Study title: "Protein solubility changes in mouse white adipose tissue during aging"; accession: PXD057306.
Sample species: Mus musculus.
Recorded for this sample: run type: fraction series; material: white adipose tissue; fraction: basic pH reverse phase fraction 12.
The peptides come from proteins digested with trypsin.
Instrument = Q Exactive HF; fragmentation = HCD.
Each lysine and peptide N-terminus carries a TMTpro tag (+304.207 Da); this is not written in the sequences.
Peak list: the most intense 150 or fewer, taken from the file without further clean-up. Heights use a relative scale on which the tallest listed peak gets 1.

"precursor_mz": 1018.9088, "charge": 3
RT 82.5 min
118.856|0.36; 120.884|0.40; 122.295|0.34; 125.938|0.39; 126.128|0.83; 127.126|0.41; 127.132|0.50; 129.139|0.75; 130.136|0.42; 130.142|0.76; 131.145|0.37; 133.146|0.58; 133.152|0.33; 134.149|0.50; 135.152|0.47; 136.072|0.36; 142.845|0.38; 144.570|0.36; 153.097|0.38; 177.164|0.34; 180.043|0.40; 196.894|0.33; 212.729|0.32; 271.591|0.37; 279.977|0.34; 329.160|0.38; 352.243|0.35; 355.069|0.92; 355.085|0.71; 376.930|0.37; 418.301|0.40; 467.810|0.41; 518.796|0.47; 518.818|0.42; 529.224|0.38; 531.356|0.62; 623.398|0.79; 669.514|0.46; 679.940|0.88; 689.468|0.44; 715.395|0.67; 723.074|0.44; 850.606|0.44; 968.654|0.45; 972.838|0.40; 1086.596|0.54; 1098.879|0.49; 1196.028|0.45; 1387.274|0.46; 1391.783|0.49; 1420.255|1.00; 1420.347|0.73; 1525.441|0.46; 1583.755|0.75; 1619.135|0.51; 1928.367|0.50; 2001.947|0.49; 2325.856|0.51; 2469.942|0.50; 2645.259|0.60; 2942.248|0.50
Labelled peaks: 126.128 (tag reporter) | 127.126 (tag reporter) | 127.132 (tag reporter) | 129.139 (tag reporter) | 130.136 (tag reporter) | 130.142 (tag reporter) | 131.145 (tag reporter) | 133.146 (tag reporter) | 133.152 (tag reporter) | 134.149 (tag reporter) | 135.152 (tag reporter) | 418.301 (b1) | 531.356 (b4++) | 623.398 (b6++) | 679.940 (b7++) | 715.395 (y6) | 850.606 (b2) | 1583.755 (y13)
Candidate: LKPNPSLLFSDVYQEMPAQLR 90%
Modified residues: only the fixed ones | Elemental formula: C127[13C]14H226N30[15N]4O38S | Calculated mass: 3053.6869 Da | Mass error: +5.8 ppm | Protein match: 2-oxoisovalerate dehydrogenase subunit alpha, mitochondrial (Bckdha, P50136) | Location: 398-418